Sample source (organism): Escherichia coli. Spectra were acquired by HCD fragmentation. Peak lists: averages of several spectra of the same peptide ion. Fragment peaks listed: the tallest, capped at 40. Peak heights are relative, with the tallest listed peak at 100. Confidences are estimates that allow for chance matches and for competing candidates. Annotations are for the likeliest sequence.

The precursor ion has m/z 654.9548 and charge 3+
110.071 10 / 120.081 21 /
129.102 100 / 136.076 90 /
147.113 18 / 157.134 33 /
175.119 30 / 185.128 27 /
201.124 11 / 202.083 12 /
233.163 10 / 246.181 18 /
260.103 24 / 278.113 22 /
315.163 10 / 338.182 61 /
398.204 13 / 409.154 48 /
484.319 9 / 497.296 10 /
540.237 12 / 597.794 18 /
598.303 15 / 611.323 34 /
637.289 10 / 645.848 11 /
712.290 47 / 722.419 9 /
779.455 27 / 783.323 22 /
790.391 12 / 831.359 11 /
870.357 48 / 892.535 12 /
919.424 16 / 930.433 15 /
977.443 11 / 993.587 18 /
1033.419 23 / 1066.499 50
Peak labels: 175.12 [y1] | 338.18 [y2] | 540.24 [y4] | 712.29 [y6] | 783.32 [y7] | 870.36 [y8] | 1033.42 [y9] | 185.13 [b2] | 831.36 [b8] | 930.43 [b9] | 157.13 [a2] | 201.12 [VT internal] | 136.08 [imm Y]
Proposed peptides: {"AIVTC(+57.02)DGNVYSAGDSDYR": "99%"}
Modifications: carbamidomethylation on C5 | Cleavages seen: 9 of 17 | Protein: Glutaminase 1 (glsA1, P77454) | Location: 44-61 | Order not fixed by the main ion series: A1-I2, V3-N8, G13-D14, S15-D16